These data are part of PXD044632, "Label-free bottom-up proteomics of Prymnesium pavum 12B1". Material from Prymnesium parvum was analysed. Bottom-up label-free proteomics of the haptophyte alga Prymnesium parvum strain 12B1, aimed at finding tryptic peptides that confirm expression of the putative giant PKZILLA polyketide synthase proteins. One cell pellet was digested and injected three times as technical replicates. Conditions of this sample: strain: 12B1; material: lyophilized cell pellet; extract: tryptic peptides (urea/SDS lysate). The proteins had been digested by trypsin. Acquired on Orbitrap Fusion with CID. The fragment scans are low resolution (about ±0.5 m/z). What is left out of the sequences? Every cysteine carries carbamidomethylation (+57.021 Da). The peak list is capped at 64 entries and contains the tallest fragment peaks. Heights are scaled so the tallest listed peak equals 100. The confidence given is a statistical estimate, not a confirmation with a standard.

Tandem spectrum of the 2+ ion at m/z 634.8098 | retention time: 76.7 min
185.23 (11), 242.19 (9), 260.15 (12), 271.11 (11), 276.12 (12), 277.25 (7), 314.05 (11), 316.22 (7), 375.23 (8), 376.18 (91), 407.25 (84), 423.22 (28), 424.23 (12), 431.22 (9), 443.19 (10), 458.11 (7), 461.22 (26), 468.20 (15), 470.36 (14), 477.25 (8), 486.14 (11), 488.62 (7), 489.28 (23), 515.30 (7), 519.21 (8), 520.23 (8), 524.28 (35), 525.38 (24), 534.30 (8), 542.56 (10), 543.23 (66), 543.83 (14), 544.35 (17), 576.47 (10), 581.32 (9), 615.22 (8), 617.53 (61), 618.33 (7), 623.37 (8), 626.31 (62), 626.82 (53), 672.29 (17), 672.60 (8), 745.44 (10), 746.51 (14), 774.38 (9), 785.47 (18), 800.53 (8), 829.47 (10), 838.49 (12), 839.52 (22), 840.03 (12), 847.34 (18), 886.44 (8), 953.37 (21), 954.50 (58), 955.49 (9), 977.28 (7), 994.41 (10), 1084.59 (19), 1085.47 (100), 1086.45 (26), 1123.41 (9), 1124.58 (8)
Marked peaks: 276.12 = y2 +EK; 423.22 = y3 +F; 524.28 = y4 +T; 376.18 = y6++ +NI; 838.49 = y7 +S; 953.37 = y8 +D; 477.25 = y8++; 1084.59 = y9 +M; 543.23 = y9++; 185.23 = b2 +AL; 316.22 = b3 +M; 431.22 = b4 +D; 745.44 = b7 +SNI; 615.22 = b6-NH3; 829.47 = b8-NH3
Match: ALMDSNITFEK - confident
Precursor error: -5.3 ppm
Backbone bonds with an ion: 7 of 10
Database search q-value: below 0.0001
Protein: Uncharacterized protein (AB1Y20_012737, A0AB34ILH2)